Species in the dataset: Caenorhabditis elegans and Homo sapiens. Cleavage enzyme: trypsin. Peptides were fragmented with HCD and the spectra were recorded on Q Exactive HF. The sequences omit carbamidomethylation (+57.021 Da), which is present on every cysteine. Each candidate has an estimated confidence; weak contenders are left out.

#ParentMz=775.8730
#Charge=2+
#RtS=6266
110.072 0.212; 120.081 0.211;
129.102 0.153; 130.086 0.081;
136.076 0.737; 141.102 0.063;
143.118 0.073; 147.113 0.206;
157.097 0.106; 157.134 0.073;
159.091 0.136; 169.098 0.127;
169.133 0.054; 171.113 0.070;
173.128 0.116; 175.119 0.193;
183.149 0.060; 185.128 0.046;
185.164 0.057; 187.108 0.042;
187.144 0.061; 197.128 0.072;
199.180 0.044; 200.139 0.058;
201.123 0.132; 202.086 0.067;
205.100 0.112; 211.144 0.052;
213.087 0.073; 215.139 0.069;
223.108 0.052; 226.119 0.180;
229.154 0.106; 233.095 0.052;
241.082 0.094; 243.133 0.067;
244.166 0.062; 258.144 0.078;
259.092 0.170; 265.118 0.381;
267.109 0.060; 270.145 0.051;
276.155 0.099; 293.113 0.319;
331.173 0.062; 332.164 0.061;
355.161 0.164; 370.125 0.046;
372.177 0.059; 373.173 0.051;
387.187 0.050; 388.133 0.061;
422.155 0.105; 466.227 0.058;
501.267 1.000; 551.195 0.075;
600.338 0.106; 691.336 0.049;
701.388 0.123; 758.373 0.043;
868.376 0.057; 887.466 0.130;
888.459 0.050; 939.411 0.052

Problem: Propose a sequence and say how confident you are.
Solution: YEEELWTVPQEK
Posterior probability: 0.99
Runners-up: none

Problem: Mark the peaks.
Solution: 147.113 (y1), 276.155 (y2), 501.267 (y4), 600.338 (y5), 701.388 (y6), 887.466 (y7), 293.113 (b2), 422.155 (b3), 551.195 (b4), 129.102 (y1-H2O), 130.086 (y1-NH3), 258.144 (y2-H2O), 387.187 (y3-NH3), 265.118 (a2), 169.133 (int VP-CO), 173.128 (int TV-CO), 197.128 (int VP), 201.123 (int TV), 215.139 (int EL-CO), 226.119 (int PQ), 241.082 (int EE-H2O), 243.133 (int EL), 259.092 (int EE), 355.161 (int PQE), 370.125 (int EEE-H2O), 372.177 (int EEL), 388.133 (int EEE), 136.076 (Y immonium), 159.091 (W immonium)

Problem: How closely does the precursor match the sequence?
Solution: Against the calculated m/z of 775.8723, the error is +0.9 ppm.

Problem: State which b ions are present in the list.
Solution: b2, b3 and b4.

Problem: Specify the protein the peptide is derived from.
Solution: La-related protein 1 (larp-1, D5MCN2, Caenorhabditis elegans), residues 840 to 851.

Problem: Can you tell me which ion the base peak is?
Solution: Ion: y4. m/z: 501.267. Corresponds to the last 4 residues (PQEK), charge 1+.